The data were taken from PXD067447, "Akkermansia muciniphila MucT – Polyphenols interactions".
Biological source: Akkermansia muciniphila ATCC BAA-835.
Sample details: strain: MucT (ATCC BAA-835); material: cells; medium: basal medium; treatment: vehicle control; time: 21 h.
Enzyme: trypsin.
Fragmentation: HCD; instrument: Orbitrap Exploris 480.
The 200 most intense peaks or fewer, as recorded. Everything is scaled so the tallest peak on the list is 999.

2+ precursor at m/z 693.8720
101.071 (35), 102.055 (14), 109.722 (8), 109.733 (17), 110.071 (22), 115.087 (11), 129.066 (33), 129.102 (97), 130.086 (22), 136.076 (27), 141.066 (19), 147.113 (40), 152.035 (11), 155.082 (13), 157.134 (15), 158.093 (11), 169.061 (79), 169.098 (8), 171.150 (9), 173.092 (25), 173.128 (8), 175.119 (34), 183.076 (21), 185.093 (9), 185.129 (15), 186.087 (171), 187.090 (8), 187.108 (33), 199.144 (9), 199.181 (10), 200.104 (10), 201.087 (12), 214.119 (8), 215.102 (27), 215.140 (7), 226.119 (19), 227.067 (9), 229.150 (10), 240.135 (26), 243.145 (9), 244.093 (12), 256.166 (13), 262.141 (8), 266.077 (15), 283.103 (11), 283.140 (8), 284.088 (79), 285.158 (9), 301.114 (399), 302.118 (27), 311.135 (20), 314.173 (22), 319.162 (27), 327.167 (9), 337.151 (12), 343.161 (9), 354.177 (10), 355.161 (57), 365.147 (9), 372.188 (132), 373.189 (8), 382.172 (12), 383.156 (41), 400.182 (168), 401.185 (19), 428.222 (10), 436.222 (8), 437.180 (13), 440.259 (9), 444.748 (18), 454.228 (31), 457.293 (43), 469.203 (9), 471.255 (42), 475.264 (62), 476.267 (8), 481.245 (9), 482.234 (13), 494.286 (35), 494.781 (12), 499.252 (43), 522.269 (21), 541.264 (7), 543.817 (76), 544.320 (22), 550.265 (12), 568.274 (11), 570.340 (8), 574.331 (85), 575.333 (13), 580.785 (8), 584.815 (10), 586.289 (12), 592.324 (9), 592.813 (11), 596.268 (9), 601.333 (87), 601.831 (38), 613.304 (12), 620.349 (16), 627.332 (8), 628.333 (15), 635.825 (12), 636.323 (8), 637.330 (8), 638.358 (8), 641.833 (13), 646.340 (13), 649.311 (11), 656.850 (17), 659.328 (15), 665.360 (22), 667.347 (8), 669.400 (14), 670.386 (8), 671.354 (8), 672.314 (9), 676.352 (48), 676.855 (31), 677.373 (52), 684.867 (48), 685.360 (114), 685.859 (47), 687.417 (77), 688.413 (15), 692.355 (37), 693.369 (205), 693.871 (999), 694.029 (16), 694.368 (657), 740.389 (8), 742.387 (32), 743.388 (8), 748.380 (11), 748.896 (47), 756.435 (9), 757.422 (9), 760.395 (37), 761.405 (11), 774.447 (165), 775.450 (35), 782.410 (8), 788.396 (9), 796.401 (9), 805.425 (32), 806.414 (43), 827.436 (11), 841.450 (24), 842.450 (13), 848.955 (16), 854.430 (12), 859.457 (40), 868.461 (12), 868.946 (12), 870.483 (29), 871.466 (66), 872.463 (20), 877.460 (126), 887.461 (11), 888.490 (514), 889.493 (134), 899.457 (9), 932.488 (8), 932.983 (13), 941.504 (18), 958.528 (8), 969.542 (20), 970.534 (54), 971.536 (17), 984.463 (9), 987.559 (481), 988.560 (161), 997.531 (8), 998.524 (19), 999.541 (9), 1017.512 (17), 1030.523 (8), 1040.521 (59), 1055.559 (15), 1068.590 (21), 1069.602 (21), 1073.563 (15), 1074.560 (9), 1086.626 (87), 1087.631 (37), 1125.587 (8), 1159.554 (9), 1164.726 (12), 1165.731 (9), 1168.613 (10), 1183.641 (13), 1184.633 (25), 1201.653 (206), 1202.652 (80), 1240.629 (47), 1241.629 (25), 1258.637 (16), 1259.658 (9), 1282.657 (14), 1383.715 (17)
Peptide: GQDVVNSIVRGDK, 0.99
Modifications: none | Molecular formula: C57H99N19O21 | Calculated mass: 1385.7263 Da | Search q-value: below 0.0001 | Source protein: Peptidyl-prolyl cis-trans isomerase (Amuc_0949, B2UQP6) | Position in protein: 151-163 | Measured neutral mass: 1385.729 Da
Annotation:
147.11 y1
262.14 y2
319.16 y3
475.26 y4
574.33 y5
687.42 y6
774.45 y7
888.49 y8
444.75 y8(2+)
987.56 y9
494.29 y9(2+)
1086.63 y10
543.82 y10(2+)
1201.65 y11
601.33 y11(2+)
665.36 y12(2+)
186.09 b2
301.11 b3
400.18 b4
499.25 b5
1240.63 b12
129.10 y1-18
130.09 y1-17
669.40 y6-18
670.39 y6-17
756.44 y7-18
757.42 y7-17
870.48 y8-18
871.47 y8-17
969.54 y9-18
970.53 y9-17
1069.60 y10-17
1183.64 y11-18
1184.63 y11-17
592.32 y11-18(2+)
592.81 y11-17(2+)
656.85 y12-17(2+)
169.06 b2-17
283.10 b3-18
284.09 b3-17
382.17 b4-18
383.16 b4-17
481.25 b5-18
596.27 b6-17
158.09 a2
372.19 a4
471.26 a5
684.87 precursor-18(2+)
685.36 precursor-17(2+)
693.87 precursor(2+)
171.15 int. VV-28
187.11 int. DV-28
199.14 int. VV
214.12 int. VN
215.10 int. DV
244.09 int. QD
314.17 int. DVV
343.16 int. QDV
101.07 immonium Q
187.09 b2 M+1
302.12 b3 M+1
373.19 a4 M+1
401.19 b4 M+1
476.27 y4 M+1
544.32 y10(2+) M+1
575.33 y5 M+1
601.83 y11(2+) M+1
685.86 precursor-17(2+) M+1
694.37 precursor(2+) M+1
775.45 y7 M+1
872.46 y8-17 M+1
889.49 y8 M+1
971.54 y9-17 M+1
988.56 y9 M+1
1087.63 y10 M+1
1202.65 y11 M+1
1241.63 b12 M+1
Another precursor seems to contribute: EAQGSLLTNKYAEGYPGKR (3+, m/z 694.69): y1 175.12, b2 201.09, y5 620.35, y6 677.37, y7 806.41, y9 1040.52, y10 1168.61, y11 1282.66